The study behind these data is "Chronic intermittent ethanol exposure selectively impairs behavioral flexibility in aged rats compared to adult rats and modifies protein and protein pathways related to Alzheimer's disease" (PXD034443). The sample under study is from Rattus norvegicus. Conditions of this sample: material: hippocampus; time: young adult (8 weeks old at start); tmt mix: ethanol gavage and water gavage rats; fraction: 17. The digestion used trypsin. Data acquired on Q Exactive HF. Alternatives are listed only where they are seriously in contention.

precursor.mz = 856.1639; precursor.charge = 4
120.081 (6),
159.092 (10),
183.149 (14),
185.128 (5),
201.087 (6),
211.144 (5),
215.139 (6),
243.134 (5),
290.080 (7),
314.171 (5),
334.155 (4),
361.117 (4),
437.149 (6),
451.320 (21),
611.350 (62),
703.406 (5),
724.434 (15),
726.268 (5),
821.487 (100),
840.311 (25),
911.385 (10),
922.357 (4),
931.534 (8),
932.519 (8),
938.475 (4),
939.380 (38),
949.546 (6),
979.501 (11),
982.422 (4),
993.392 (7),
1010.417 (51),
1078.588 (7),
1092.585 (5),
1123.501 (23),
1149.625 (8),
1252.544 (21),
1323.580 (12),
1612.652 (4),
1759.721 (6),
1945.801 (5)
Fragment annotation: [(120.081, "immonium F"), (159.092, "immonium W"), (183.149, "int. PI-CO"), (185.128, "int. AL"), (201.087, "int. EA"), (211.144, "int. PI"), (215.139, "int. LT"), (243.134, "int. LE"), (290.080, "int. C[Carbamidomethyl]E"), (314.171, "int. ALE"), (334.155, "int. FW"), (361.117, "int. EAC[Carbamidomethyl]"), (437.149, "int. C[Carbamidomethyl]EF"), (451.320, "y1"), (611.350, "y2"), (724.434, "y3"), (726.268, "b6"), (821.487, "y4"), (840.311, "b7"), (911.385, "a8"), (922.357, "b8-NH3"), (932.519, "y5-NH3"), (939.380, "b8"), (949.546, "y5"), (982.422, "a9"), (993.392, "b9-NH3"), (1010.417, "b9"), (1078.588, "y6"), (1123.501, "b10"), (1149.625, "y7"), (1252.544, "b11"), (1323.580, "b12"), (1612.652, "b14"), (1759.721, "b15"), (1945.801, "b16")]
Best candidate: TQDHDENVALEAC[Carbamidomethyl]EFWLTLAEQPIC[Carbamidomethyl]K[TMTpro]
Confidence in the match: 99%
Modified residues: carbamidomethylation on C13, carbamidomethylation on C25 and a TMTpro tag on K26; Error: -0.8 ppm; Share of listed intensity explained: 94%; Bond coverage: 17 of 25; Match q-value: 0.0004; Measured neutral mass: 3420.626 Da; Stretches of unproven order: T1-E6, C13-E14, L17-L19